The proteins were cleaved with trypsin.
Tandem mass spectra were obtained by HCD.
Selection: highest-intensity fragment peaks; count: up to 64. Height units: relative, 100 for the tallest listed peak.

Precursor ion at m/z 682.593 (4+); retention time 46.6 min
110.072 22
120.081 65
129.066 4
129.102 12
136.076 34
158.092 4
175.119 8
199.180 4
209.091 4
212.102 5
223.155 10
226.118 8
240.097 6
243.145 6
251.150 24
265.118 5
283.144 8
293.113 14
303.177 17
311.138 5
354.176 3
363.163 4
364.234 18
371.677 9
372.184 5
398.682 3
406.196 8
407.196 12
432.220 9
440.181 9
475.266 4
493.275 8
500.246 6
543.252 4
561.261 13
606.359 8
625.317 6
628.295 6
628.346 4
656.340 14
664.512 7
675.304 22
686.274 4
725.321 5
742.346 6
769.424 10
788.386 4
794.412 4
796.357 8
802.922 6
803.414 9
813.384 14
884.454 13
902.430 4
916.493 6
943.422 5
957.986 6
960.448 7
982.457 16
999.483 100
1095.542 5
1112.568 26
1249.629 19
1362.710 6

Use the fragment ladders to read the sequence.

The precursor ion at m/z 682.593 carries charge 4+, so its neutral mass is 2726.343 Da.

Starting from water plus a proton (19.018), the y series reads from the C-terminus:
y1 175.119: +156.101 = R
y2 303.177: +128.058 = Q
y3 432.220: +129.043 = E
y4 561.261: +129.041 = E
y5 675.304: +114.043 = N
y6 788.386: +113.082 = L/I
y7 902.430: +114.044 = N
y8 999.483: +97.053 = P
y9 1112.568: +113.085 = L/I
y10 1249.629: +137.061 = H
y11 1362.710: +113.081 = L/I
Beyond the last y ion, up to the whole peptide (MH+): 1364.64 = a gap (residues unknown)

b series, read from the N-terminus, starting from a proton (1.007):
b2 243.145: +242.138 = a gap consistent with E + L/I, or K + N
b3 372.184: +129.039 = E
b4 500.246: +128.062 = Q
b6 742.346: +242.100 = a gap consistent with N + Q
b7 813.384: +71.038 = A
b8 960.448: +147.064 = F

Given the precursor mass, the b ion at 960.448 and the y ion at 1362.710 break bonds that are 405.20 apart: a gap (residues unknown)

Putting the steps together: [gap 242.138]EQ[gap 242.100]AF[gap 405.20]LHLPNLNEEQR. This is not a full sequence. Mass does not tell L from I, so L stands for either.

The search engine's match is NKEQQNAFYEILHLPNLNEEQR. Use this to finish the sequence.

NK accounts for the 242.138 gap (calc. 242.138).
QN accounts for the 242.100 gap (calc. 242.102).
YEI accounts for the 405.20 gap (calc. 405.190).
The peptide's calculated mass is 2726.341 Da.

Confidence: almost certain
Explained peaks: 999.483 [y(8)] | 120.081 [imm F] | 136.076 [imm Y] | 1112.568 [y(9)] | 251.150 [internal LH] | 110.072 [imm H] | 675.304 [y(5)] | 1249.629 [y(10)] | 364.234 [internal ILH] | 303.177 [y(2)] | 982.457 [y(8)-NH3] | 813.384 [b(7)] | 293.113 [internal YE] | 561.261 [y(4)] | 884.454 [y(14)^2] | 407.196 [b(7)^2] | 223.155 [internal LH-CO] | 432.220 [y(3)] | 371.677 [b(6)^2] | 440.181 [internal FYE] | 406.196 [internal YEI] | 175.119 [y(1)] | 796.357 [b(7)-NH3] | 226.118 [b(2)-NH3] | 283.144 [internal FY-CO] | 493.275 [internal EILH] | 960.448 [b(8)] | 625.317 [y(10)^2] | 500.246 [b(4)] | 957.986 [y(15)^2] | 742.346 [b(6)] | 243.145 [b(2)] | 1362.710 [y(11)] | 802.922 [y(13)^2] | 265.118 [internal YE-CO] | 311.138 [internal FY] | 372.184 [b(3)] | 212.102 [internal PN] | 725.321 [b(6)-NH3] | 1095.542 [y(9)-NH3] | 943.422 [b(8)-NH3] | 788.386 [y(6)] | 363.163 [b(6)-NH3^2] | 543.252 [y(4)-H2O] | 902.430 [y(7)] | 158.092 [y(1)-NH3] | 794.412 [y(13)-NH3^2] | 398.682 [b(7)-NH3^2] | 354.176 [b(3)-H2O]